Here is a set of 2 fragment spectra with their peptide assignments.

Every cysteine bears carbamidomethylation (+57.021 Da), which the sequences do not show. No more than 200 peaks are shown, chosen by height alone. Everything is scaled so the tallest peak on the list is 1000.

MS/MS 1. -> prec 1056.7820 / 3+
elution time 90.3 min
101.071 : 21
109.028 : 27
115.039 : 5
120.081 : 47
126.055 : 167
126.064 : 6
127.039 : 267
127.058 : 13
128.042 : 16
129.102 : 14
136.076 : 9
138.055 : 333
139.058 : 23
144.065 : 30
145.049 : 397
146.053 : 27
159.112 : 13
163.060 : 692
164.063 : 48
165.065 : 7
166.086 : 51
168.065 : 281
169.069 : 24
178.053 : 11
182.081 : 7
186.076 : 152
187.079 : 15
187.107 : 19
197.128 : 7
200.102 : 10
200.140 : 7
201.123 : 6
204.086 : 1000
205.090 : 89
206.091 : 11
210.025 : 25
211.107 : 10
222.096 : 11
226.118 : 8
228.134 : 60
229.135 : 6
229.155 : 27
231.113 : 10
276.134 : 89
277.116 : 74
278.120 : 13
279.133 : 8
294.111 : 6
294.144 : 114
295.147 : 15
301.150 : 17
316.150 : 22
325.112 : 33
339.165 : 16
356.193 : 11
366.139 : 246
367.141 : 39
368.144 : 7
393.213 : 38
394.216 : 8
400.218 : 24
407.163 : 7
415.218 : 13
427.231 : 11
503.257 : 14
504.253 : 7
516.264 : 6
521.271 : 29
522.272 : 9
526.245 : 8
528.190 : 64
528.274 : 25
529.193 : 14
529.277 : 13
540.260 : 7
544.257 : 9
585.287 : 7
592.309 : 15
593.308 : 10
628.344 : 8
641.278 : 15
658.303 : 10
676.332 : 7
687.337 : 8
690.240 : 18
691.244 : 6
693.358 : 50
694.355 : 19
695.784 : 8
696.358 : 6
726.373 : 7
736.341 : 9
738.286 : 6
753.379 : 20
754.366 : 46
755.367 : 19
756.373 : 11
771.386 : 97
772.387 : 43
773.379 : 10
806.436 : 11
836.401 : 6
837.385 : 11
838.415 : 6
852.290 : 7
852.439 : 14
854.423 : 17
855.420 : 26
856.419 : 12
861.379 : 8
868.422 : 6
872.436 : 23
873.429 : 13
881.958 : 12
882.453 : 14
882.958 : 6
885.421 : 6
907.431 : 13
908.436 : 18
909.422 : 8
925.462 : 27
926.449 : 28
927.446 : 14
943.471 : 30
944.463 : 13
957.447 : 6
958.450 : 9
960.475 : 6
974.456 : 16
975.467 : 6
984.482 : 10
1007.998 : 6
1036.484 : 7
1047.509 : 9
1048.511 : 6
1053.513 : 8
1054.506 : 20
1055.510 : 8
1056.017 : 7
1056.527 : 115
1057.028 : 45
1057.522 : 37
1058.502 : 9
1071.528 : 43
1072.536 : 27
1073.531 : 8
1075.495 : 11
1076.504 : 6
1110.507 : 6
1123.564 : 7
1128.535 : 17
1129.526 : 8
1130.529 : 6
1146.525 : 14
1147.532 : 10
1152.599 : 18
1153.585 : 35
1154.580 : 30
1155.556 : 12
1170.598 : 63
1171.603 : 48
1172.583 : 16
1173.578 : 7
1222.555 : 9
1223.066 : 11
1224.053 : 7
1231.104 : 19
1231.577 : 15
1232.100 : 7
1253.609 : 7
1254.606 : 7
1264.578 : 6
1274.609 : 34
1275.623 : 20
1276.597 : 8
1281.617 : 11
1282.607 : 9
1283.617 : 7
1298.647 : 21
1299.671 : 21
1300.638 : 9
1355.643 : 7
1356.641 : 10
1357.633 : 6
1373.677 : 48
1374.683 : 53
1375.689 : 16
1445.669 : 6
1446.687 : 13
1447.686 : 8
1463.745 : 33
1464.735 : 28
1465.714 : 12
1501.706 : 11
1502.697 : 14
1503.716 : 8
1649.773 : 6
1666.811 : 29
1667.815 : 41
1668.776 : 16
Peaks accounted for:
101.071 → imm. Q
120.081 → imm. F
138.055 → oxonium HexNAc fragment
139.058 → oxonium HexNAc fragment iso1
144.065 → oxonium HexNAc fragment
159.112 → a2
166.086 → y1
168.065 → oxonium HexNAc-2H2O
169.069 → oxonium HexNAc-2H2O iso1
186.076 → oxonium HexNAc-H2O
187.079 → oxonium HexNAc-H2O iso1
187.107 → b2
200.102 → internal AQ
200.140 → internal NI-CO
204.086 → oxonium HexNAc
205.090 → oxonium HexNAc iso1
206.091 → oxonium HexNAc iso2
228.134 → internal NI
229.135 → internal NI iso1
276.134 → y2-H2O
277.116 → y2-NH3
278.120 → y2-NH3 iso1
294.144 → y2
295.147 → y2 iso1
301.150 → internal TAQ
316.150 → b3
356.193 → internal QVQ
366.139 → oxonium HexHexNAc
367.141 → oxonium HexHexNAc iso1
368.144 → oxonium HexHexNAc iso2
393.213 → y3
394.216 → y3 iso1
400.218 → internal NITA
415.218 → b4
427.231 → internal AQVQ
503.257 → y4-H2O
521.271 → y4
522.272 → y4 iso1
528.190 → oxonium Hex2HexNAc
529.193 → oxonium Hex2HexNAc iso1
592.309 → y5
593.308 → y5 iso1
641.278 → b6-NH3
658.303 → b6
693.358 → y6
694.355 → y6 iso1
753.379 → b7-H2O
754.366 → b7-NH3
755.367 → b7-NH3 iso1
756.373 → b7-NH3 iso2
771.386 → b7
772.387 → b7 iso1
806.436 → y7
854.423 → b8-H2O
855.420 → b8-H2O iso1
856.419 → b8-H2O iso2
872.436 → b8
925.462 → b9-H2O
926.449 → b9-NH3
927.446 → b9-NH3 iso1
943.471 → b9
1054.506 → b10-NH3
1055.510 → b10-NH3 iso1
1071.528 → b10
1072.536 → b10 iso1
1073.531 → b10 iso2
1170.598 → b11
1171.603 → b11 iso1
1298.647 → b12
1463.745 → Y0
1666.811 → Y1
1667.815 → Y1 iso1
Suggested sequence: SVEVEN(HexNAc2Hex8)ITAQVQF with an M+2 precursor
Confidence: 90%
Alternatives: none close
Mods: an N-glycan of composition HexNAc2Hex8 on N6
From protein: Transmembrane protein 106B (TMEM106B, Q9NUM4)
Precursor neutral mass: 3167.324 Da (M+2 peak)

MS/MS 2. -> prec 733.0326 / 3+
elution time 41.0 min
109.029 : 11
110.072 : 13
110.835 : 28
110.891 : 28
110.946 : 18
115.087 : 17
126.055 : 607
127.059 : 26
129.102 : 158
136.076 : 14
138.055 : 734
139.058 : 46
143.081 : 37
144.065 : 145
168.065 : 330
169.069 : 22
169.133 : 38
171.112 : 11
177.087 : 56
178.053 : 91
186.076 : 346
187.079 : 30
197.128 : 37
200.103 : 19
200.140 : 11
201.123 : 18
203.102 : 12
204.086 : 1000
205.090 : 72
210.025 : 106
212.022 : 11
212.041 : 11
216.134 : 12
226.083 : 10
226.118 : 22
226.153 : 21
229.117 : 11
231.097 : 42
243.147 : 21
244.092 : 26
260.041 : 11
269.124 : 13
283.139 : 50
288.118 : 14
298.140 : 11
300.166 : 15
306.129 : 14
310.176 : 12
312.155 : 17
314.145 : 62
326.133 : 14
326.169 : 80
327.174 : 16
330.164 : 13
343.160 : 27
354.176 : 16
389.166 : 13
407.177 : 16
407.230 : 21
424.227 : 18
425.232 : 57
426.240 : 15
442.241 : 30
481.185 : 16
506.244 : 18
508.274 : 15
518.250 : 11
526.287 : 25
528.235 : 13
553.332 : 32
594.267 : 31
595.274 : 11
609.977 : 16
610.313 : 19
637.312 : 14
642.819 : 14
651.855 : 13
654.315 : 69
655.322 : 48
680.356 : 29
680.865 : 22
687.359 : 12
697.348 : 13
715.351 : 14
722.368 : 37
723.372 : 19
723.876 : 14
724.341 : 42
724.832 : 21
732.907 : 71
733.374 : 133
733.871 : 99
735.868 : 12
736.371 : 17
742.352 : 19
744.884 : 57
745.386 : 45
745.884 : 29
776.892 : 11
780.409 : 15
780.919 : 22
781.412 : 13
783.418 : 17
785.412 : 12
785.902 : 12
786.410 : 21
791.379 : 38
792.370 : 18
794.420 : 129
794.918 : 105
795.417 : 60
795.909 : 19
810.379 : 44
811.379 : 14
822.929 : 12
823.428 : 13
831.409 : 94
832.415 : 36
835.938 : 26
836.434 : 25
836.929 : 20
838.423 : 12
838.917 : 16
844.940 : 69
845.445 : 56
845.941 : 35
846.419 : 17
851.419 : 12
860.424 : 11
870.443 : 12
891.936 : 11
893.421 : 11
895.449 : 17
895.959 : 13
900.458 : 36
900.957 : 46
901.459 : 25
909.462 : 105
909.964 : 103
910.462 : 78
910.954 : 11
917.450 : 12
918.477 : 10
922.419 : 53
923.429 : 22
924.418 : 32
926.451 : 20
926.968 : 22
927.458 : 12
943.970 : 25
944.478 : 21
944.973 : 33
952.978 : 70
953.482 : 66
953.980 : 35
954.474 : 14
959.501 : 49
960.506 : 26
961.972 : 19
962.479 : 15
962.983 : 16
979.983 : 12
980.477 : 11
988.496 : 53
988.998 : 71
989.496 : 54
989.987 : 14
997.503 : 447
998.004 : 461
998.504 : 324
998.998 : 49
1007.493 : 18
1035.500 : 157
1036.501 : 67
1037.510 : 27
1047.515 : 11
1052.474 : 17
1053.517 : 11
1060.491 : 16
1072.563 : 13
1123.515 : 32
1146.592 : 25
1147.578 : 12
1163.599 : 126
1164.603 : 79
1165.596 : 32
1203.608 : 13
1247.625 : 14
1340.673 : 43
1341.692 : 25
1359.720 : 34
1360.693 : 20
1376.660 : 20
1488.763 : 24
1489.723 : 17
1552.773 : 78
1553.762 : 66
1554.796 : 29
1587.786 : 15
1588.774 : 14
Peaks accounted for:
115.087 → a2
138.055 → oxonium HexNAc fragment
139.058 → oxonium HexNAc fragment iso1
143.081 → b2
144.065 → oxonium HexNAc fragment
168.065 → oxonium HexNAc-2H2O
169.069 → oxonium HexNAc-2H2O iso1
169.133 → internal PV-CO
177.087 → y2
186.076 → oxonium HexNAc-H2O
187.079 → oxonium HexNAc-H2O iso1
197.128 → internal PV
200.103 → b3
201.123 → internal VT
203.102 → internal TE-CO
204.086 → oxonium HexNAc
205.090 → oxonium HexNAc iso1
226.153 → internal KP
229.117 → internal VE
231.097 → internal TE
243.147 → internal NK
288.118 → y3-H2O
300.166 → internal GNK
312.155 → internal EVT-H2O
314.145 → b4
326.169 → internal PVE
327.174 → internal PVE iso1
330.164 → internal EVT
389.166 → y4-H2O
407.177 → y4
424.227 → b5-H2O
442.241 → b5
481.185 → internal PDHM
506.244 → y5
526.287 → internal PVEVT
594.267 → internal PDHMI
595.274 → internal PDHMI iso1
654.315 → b7
655.322 → b7 iso1
680.356 → b13²⁺
722.368 → internal PDHMIK
723.372 → internal PDHMIK iso1
736.371 → b14-NH3²⁺
744.884 → b14²⁺
745.386 → b14²⁺ iso1
745.884 → b14²⁺ iso2
791.379 → b8
794.420 → b15²⁺
794.918 → b15²⁺ iso1
795.417 → b15²⁺ iso2
831.409 → y8
832.415 → y8 iso1
835.938 → b16-H2O²⁺
836.434 → b16-H2O²⁺ iso1
836.929 → b16-H2O²⁺ iso2
844.940 → b16²⁺
845.445 → b16²⁺ iso1
845.941 → b16²⁺ iso2
900.458 → b17-H2O²⁺
900.957 → b17-NH3²⁺
901.459 → b17-NH3²⁺ iso1
909.462 → b17²⁺
909.964 → b17²⁺ iso1
910.462 → b17²⁺ iso2
922.419 → b9
923.429 → b9 iso1
943.970 → b18-H2O²⁺
944.478 → b18-H2O²⁺ iso1
944.973 → b18-H2O²⁺ iso2
952.978 → b18²⁺
953.482 → b18²⁺ iso1
953.980 → b18²⁺ iso2
954.474 → b18²⁺ iso3
959.501 → y9
960.506 → y9 iso1
997.503 → Y0²⁺
998.004 → Y0²⁺ iso1
998.504 → Y0²⁺ iso2
998.998 → Y0²⁺ iso3
1035.500 → b10
1036.501 → b10 iso1
1037.510 → b10 iso2
1163.599 → b11
1164.603 → b11 iso1
1165.596 → b11 iso2
1359.720 → b13
1488.763 → b14
1552.773 → y14
Suggested sequence: AAGNKPDHMIKPVEVTESA with O-linked sugar of composition HexNAc1 (+203.079 Da); the site is not settled
Confidence: 90%
Alternatives: none close
Precursor neutral mass: 2196.076 Da

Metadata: Sample source (organism): Homo sapiens. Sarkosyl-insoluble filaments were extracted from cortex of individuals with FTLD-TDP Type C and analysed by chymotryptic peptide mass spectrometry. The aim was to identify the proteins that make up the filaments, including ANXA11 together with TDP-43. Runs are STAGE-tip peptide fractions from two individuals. Recorded for this sample: material: prefrontal cortex, sarkosyl-insoluble filament extract; clinical group: FTLD-TDP type C; extract: sarkosyl-insoluble, chymotrypsin digest; fraction: 2. Proteins were proteolysed with chymotrypsin. MS/MS on Q Exactive Plus, fragmentation by HCD.